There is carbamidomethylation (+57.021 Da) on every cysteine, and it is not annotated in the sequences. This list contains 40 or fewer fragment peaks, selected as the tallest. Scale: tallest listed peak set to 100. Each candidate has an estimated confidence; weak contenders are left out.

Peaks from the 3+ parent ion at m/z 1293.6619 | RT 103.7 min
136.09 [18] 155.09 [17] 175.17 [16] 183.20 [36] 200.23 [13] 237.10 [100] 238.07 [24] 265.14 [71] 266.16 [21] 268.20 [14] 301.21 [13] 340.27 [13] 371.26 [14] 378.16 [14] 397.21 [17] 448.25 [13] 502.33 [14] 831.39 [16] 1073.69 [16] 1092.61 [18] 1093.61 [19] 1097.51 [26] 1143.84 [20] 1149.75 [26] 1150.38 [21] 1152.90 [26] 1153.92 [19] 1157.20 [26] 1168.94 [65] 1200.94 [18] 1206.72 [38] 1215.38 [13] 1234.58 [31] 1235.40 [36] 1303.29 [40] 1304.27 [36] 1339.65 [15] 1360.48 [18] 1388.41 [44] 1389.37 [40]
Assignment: TYLGPIESEDGLHYLRPETAQGIFVNFANVVTTAR, tentative
Observed mass: 3877.964 Da
Explained peaks:
136.09 [18](imm. Y) 155.09 [17](n/a) 175.17 [16](y1) 183.20 [36](n/a) 200.23 [13](n/a) 237.10 [100](a2) 238.07 [24](n/a) 265.14 [71](b2) 266.16 [21](n/a) 268.20 [14](n/a) 301.21 [13](n/a) 340.27 [13](n/a) 371.26 [14](n/a) 378.16 [14](b3) 397.21 [17](n/a) 448.25 [13](y4) 502.33 [14](n/a) 831.39 [16](y8) 1073.69 [16](n/a) 1092.61 [18](y10) 1093.61 [19](n/a) 1097.51 [26](n/a) 1143.84 [20](y21-18(2+)) 1149.75 [26](n/a) 1150.38 [21](n/a) 1152.90 [26](y21(2+)) 1153.92 [19](n/a) 1157.20 [26](n/a) 1168.94 [65](n/a) 1200.94 [18](n/a) 1206.72 [38](n/a) 1215.38 [13](n/a) 1234.58 [31](y22(2+)) 1235.40 [36](n/a) 1303.29 [40](n/a) 1304.27 [36](n/a) 1339.65 [15](n/a) 1360.48 [18](n/a) 1388.41 [44](n/a) 1389.37 [40](n/a)

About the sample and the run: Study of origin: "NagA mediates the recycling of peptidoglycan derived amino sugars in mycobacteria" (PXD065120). The sample originates from Mycolicibacterium smegmatis. Sample conditions: material: whole cells; medium: Middlebrook 7H9; time: mid-exponential phase (OD600 0.8); genotype: wild type. Protease used: trypsin. Note that the instrument was Orbitrap Fusion. Fragment m/z values are accurate only to about 0.5.